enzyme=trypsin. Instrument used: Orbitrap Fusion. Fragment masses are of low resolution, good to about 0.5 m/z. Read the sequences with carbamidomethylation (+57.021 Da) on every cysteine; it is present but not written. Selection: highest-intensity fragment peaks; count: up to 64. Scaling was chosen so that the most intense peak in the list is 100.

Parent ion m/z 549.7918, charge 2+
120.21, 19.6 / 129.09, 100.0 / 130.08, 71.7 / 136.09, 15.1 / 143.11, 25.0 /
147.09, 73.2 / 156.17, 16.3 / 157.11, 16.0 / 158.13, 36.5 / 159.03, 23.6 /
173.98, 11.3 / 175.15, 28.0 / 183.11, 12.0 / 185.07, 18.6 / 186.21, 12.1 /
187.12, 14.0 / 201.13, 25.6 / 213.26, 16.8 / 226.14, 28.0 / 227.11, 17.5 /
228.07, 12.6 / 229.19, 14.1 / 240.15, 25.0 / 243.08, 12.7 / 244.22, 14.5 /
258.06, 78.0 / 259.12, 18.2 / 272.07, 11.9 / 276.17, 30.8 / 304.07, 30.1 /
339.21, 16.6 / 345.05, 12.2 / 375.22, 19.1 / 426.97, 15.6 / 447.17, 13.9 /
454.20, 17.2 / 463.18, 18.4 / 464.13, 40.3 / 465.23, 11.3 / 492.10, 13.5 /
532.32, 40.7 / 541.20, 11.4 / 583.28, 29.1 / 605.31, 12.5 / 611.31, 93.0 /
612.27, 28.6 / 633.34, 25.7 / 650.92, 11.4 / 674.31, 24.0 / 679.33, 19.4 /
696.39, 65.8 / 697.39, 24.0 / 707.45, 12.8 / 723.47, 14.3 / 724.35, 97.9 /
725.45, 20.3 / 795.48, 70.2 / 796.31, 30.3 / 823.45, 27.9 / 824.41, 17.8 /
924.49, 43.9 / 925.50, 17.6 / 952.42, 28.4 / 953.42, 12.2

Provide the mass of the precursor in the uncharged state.
Applying (m/z − 1.00728) × 2 yields 1097.569 Da.

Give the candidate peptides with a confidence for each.
RFCFLVEK, 0.99

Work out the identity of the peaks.
120.21 is immonium F; 129.09 is a(1)+ or y(1)-H2O+; 147.09 is y(1)+; 276.17 is y(2)+ or a(2)+; 304.07 is b(2)+; 375.22 is y(3)+; 447.17 is b(3)-NH3+; 464.13 is b(3)+; 465.23 is b(3)+ iso1; 583.28 is a(4)+; 611.31 is b(4)+; 612.27 is b(4)+ iso1; 724.35 is b(5)+; 725.45 is b(5)+ iso1; 795.48 is y(6)+; 796.31 is y(6)+ iso1; 823.45 is b(6)+; 824.41 is b(6)+ iso1; 952.42 is b(7)+; 953.42 is b(7)+ iso1